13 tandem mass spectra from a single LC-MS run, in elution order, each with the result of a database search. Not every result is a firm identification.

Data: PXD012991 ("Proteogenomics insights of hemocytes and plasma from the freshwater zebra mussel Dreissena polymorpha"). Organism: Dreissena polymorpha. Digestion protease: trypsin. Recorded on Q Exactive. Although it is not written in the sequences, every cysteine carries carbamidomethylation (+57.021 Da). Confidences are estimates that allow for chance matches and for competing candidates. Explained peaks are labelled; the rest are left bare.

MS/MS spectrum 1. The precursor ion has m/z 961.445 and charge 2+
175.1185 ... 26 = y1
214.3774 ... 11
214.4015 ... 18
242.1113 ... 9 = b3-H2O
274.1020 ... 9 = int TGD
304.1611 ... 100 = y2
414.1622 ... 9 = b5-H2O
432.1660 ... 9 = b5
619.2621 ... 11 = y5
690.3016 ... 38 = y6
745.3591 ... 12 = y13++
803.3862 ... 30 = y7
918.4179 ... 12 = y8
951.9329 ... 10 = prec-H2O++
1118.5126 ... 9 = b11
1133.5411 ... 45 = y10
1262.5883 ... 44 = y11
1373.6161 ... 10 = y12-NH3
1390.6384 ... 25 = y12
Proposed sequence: GTTGDVQESKDIAAEDER selected as M+1 (99%)
Modifications: none
Elemental formula: C76H125N23O35
Neutral mass: 1920.875 Da (M+1 peak)

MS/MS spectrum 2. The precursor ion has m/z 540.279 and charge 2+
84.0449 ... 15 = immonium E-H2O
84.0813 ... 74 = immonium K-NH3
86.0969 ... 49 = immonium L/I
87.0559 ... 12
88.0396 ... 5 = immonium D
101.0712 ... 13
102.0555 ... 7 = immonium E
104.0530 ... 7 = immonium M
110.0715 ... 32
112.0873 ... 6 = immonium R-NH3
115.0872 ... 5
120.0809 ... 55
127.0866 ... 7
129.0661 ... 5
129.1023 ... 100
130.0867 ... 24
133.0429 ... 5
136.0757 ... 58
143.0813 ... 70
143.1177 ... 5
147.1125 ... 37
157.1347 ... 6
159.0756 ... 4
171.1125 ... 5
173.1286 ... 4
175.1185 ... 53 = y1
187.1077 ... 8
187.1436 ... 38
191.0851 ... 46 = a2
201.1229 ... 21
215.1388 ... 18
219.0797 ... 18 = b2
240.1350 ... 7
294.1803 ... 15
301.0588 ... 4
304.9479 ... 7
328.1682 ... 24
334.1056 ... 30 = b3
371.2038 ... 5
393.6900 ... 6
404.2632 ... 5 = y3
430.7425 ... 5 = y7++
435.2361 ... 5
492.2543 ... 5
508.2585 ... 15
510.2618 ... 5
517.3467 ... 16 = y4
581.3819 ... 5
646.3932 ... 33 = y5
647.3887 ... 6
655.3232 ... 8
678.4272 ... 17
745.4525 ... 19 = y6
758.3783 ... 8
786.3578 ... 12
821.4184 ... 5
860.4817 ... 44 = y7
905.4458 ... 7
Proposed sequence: SMDVEITKR selected as M+1 (90%)
Modifications: none
Elemental formula: C44H79N13O16S
Neutral mass: 1078.543 Da (M+1 peak)

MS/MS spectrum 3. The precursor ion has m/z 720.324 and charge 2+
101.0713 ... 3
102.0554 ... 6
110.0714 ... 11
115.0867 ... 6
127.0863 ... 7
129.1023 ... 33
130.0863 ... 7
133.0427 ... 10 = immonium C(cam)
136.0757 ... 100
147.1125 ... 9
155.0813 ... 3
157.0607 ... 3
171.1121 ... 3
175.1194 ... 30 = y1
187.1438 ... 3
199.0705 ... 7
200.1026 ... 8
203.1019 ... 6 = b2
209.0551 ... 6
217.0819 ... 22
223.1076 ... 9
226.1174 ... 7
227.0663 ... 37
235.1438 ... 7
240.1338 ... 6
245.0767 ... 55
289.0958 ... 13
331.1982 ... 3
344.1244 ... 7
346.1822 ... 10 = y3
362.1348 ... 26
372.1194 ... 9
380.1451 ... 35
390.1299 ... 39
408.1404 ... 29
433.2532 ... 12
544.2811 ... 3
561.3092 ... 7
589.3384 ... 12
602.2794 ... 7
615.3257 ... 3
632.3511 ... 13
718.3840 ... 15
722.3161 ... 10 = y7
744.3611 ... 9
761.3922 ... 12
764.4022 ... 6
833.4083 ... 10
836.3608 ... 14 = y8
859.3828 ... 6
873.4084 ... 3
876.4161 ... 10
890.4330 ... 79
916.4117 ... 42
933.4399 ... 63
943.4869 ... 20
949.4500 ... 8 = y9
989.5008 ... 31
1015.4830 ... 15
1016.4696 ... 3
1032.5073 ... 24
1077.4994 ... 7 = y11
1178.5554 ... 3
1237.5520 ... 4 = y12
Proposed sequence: TTCGALNGGFDGNR (65%) / something unlisted (35%)
Neutral mass: 1438.633 Da

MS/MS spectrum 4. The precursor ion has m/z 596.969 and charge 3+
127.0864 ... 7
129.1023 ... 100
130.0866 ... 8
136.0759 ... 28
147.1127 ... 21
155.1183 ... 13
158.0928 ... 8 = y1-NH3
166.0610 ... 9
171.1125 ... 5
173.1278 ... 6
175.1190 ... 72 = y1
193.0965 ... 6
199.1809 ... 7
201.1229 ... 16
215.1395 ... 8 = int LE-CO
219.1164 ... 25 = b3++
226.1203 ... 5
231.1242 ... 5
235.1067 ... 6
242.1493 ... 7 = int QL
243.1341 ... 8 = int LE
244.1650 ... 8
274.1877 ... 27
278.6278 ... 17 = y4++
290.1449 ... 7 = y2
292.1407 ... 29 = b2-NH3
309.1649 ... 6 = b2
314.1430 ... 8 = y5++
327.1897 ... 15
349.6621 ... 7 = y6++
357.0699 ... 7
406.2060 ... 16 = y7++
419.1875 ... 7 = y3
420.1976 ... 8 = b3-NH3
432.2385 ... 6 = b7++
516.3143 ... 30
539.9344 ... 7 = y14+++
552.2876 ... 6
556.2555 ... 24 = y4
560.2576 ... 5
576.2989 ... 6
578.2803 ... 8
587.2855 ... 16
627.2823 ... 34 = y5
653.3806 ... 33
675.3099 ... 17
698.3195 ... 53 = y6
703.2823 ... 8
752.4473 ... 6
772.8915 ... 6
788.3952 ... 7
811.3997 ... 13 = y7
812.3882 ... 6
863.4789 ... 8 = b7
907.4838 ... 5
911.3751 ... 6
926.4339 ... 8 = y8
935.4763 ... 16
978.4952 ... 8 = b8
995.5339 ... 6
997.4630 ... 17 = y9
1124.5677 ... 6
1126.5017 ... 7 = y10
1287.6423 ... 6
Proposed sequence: K[Carbamyl]HQLLEADIAAHEDR (40%) / [Carbamyl]-KHQLLEADIAAHEDR (40%) / something unlisted (20%)
Same sequence; the site is what is uncertain.
Neutral mass: 1787.885 Da

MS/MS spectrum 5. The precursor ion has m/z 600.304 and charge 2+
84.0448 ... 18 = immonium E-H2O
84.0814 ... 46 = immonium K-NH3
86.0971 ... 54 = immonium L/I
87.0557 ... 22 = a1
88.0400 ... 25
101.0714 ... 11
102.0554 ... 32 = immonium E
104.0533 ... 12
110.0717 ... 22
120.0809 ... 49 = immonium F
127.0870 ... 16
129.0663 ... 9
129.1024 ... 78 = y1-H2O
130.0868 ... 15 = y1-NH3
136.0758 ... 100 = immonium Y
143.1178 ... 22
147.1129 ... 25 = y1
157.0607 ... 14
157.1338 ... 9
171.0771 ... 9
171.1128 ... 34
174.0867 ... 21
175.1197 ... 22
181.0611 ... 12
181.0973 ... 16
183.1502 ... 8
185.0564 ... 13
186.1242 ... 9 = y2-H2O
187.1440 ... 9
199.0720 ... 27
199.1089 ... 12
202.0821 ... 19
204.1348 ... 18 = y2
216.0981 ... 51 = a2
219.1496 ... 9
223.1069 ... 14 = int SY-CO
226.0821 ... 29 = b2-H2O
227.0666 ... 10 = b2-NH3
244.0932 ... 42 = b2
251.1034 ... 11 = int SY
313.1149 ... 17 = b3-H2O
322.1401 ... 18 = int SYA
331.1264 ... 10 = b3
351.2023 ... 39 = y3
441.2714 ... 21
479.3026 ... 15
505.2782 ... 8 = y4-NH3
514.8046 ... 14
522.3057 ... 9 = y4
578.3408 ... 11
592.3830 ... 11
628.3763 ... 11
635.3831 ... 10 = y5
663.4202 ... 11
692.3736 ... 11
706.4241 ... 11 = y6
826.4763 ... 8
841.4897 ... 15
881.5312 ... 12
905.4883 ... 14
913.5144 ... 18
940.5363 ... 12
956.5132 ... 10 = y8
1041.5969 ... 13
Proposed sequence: NESYALK[Carbamyl]FGK (90%)
Modifications: carbamylation on K7
Elemental formula: C54H82N14O17
Neutral mass: 1198.593 Da

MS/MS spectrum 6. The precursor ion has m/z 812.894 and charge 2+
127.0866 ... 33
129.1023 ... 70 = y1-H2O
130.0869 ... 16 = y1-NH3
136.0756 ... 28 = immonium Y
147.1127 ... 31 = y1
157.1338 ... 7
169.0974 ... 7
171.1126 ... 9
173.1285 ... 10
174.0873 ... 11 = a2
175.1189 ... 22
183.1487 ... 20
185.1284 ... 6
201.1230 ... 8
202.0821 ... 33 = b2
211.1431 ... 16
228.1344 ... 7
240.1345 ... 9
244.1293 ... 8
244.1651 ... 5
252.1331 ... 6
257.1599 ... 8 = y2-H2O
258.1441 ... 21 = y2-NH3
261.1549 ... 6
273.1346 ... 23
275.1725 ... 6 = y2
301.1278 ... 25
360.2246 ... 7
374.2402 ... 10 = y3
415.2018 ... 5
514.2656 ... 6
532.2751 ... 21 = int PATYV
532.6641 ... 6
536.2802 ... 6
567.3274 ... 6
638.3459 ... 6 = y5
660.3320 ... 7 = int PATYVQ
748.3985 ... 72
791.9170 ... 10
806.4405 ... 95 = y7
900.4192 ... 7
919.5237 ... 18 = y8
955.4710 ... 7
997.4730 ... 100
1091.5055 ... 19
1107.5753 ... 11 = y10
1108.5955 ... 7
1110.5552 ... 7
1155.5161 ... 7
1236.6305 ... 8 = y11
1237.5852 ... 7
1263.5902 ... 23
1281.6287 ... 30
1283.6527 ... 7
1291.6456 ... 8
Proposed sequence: NSGEEGMIPATYVQK selected as M+1 (99%)
Modifications: none
Elemental formula: C69H110N18O25S
Neutral mass: 1623.773 Da (M+1 peak)

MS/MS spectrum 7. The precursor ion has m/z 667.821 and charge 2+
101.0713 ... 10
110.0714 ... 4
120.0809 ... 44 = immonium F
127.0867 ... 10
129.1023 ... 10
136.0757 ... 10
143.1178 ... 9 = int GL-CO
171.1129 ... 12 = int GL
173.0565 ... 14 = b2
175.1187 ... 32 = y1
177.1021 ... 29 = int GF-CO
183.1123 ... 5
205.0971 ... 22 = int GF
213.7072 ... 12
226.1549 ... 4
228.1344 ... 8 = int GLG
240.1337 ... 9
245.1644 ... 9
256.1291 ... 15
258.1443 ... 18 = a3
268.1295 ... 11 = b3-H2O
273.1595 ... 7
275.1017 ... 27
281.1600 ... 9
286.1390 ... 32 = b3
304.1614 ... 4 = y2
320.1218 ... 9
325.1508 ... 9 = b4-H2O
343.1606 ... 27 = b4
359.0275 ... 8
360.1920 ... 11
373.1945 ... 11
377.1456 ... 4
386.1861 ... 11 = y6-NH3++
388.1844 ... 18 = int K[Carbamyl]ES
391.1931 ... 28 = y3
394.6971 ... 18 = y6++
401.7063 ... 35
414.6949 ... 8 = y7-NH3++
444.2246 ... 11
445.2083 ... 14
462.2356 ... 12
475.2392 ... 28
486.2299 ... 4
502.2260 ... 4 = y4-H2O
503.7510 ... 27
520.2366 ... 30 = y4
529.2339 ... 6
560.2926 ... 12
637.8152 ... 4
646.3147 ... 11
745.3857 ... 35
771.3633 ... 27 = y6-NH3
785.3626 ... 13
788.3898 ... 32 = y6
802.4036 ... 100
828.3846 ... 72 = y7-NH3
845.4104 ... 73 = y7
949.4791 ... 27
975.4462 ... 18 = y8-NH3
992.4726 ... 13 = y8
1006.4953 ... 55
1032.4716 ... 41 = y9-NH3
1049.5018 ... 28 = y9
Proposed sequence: DGLGFGPK[Carbamyl]ESER (90%)
Modifications: carbamylation on K8
Elemental formula: C56H87N17O21
Neutral mass: 1333.627 Da

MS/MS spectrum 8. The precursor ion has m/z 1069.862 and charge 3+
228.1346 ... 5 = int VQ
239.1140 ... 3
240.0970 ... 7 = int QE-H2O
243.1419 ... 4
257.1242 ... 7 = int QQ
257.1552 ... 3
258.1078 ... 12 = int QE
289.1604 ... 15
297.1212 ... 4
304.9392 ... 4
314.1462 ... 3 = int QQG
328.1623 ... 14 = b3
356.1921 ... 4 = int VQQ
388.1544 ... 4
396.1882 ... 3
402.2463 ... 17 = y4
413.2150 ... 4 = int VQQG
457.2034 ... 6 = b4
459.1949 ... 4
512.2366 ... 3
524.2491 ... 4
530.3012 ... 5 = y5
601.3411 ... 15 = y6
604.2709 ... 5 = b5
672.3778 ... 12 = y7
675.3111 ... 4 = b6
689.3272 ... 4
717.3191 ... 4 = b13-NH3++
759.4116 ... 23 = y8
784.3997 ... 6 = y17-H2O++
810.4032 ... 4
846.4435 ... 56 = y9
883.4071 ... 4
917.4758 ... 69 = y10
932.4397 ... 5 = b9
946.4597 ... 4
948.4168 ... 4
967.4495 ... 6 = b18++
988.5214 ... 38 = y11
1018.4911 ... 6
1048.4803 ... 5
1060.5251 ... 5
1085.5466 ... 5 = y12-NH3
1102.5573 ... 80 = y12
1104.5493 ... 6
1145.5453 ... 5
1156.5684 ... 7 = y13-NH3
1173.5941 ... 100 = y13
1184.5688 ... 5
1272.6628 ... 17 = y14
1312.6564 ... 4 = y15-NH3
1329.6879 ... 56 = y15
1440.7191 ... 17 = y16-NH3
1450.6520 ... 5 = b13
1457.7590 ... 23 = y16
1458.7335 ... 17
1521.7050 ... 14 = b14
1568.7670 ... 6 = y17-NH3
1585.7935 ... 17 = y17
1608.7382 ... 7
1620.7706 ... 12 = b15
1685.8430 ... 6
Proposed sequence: AQQEFATGVM[Oxidation]KNEAVQQGVANAASSAAQGAVR selected as M+2 (98%)
Modifications: oxidation on M10
Elemental formula: C132H217N43O48S
Neutral mass: 3206.564 Da (M+2 peak)

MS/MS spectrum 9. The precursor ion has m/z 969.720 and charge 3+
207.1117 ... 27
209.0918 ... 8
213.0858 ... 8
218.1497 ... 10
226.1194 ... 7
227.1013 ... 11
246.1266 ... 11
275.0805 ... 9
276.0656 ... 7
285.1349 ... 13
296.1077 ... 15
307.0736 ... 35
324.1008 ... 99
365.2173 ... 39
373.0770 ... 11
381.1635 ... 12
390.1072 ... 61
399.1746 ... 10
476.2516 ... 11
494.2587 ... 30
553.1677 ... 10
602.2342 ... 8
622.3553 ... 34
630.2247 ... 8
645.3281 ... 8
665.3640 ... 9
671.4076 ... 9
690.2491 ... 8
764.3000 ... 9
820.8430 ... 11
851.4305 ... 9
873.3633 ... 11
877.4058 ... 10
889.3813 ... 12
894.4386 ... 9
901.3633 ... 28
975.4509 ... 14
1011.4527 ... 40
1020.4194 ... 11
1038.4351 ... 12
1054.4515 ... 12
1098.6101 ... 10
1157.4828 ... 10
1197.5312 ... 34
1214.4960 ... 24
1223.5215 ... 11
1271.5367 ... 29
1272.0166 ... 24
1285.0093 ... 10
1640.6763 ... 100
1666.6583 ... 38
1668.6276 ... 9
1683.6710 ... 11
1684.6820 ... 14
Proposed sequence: no confident match
Neutral mass: 2906.138 Da

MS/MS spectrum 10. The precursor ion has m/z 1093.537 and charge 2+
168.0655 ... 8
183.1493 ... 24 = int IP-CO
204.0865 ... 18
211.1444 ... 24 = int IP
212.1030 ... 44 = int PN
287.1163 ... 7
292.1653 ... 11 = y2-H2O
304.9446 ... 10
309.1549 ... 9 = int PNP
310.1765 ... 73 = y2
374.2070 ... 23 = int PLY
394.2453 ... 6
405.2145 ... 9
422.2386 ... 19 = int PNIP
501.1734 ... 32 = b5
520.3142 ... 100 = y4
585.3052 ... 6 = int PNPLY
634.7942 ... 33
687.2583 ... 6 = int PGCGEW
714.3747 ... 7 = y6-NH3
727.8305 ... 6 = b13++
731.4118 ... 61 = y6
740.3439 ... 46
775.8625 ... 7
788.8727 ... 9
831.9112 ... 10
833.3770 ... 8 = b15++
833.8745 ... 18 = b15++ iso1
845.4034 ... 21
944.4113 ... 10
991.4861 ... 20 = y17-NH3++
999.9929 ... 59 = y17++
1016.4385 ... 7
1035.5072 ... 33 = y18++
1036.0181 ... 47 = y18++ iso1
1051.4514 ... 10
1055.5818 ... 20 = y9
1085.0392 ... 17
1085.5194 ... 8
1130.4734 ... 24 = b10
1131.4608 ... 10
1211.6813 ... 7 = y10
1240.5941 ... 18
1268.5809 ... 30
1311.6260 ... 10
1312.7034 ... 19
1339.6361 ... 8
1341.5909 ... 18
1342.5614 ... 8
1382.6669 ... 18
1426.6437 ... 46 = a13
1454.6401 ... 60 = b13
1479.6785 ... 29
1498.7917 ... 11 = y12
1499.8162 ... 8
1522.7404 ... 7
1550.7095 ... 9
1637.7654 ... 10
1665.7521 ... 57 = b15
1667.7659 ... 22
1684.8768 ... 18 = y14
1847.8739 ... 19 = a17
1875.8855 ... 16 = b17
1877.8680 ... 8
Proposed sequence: DAPGCGEWTRPNIPNPLYK selected as M+1 (99%)
Modifications: only the fixed ones
Elemental formula: C97H145N27O29S
Neutral mass: 2185.059 Da (M+1 peak)

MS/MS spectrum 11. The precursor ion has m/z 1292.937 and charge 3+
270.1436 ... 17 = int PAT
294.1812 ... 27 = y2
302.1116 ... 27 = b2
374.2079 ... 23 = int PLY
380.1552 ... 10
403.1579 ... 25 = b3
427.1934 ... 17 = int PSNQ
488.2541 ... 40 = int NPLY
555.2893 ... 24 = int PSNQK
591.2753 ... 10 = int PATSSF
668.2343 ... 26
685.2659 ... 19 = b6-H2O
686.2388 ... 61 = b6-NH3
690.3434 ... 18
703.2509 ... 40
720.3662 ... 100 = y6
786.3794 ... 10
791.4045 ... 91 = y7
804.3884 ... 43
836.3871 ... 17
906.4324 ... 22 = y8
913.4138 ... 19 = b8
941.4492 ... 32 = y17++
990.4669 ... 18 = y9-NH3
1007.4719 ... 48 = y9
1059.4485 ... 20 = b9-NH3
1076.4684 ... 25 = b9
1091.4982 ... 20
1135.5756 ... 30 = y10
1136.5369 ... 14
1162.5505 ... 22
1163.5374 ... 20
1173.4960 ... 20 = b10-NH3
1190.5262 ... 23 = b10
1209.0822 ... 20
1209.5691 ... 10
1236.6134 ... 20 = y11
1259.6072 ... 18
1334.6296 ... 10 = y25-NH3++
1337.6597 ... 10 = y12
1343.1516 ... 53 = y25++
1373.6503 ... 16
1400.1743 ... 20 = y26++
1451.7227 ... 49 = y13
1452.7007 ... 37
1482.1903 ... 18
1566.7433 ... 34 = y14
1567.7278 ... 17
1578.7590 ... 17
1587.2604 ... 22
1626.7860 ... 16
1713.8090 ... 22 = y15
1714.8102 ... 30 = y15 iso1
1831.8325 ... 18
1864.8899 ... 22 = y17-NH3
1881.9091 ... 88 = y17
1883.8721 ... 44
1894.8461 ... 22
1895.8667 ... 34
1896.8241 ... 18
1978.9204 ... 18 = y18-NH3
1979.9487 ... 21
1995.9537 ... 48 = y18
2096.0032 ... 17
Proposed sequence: WDTEGNPLYNPATSSFVNPAFDNTTKTDAPSNQKF selected as M+2 (90%)
Modifications: none
Elemental formula: C172H248N44O59
Neutral mass: 3875.789 Da (M+2 peak)

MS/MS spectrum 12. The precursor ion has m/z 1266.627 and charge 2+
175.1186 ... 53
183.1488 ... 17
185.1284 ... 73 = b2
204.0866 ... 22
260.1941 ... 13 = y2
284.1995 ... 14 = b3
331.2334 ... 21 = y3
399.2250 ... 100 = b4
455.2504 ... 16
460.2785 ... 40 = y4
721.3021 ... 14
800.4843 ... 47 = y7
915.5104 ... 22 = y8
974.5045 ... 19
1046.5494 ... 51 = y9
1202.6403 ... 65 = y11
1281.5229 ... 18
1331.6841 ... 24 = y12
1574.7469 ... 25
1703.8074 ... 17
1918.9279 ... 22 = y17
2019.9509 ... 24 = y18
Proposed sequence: AIVDITTDENQEGVMDNLLEALK selected as M+1 (45%) / AIVDITTDEN[Deamidated]QEGVMDNLLEALK (40%) / AIVDITTDENQ[Deamidated]EGVMDNLLEALK (10%)
Either deamidation, or the instrument picked a heavier isotope.
Neutral mass: 2531.239 Da (M+1 peak)

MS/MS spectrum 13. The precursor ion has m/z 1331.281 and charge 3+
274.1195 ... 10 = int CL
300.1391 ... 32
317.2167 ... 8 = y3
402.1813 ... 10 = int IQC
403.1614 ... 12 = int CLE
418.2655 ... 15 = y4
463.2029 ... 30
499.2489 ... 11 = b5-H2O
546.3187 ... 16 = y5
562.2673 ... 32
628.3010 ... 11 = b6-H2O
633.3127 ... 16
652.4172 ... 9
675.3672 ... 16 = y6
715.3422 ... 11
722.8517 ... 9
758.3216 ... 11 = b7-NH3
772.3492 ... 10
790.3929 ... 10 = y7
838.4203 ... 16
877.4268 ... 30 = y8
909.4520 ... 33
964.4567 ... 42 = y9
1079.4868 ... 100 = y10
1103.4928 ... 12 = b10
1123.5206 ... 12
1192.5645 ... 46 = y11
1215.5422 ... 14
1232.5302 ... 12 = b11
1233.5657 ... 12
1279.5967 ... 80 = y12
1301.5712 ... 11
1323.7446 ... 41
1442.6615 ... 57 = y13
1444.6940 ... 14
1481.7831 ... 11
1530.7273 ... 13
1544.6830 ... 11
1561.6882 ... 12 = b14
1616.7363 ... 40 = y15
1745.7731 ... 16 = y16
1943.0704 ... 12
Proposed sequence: TSNTLEEEQAESLEVAIQCLESSYSIDSSDEQTVAK selected as M+1 (90%)
Modifications: only the fixed ones
Elemental formula: C164H264N42O71S
Neutral mass: 3990.821 Da (M+1 peak)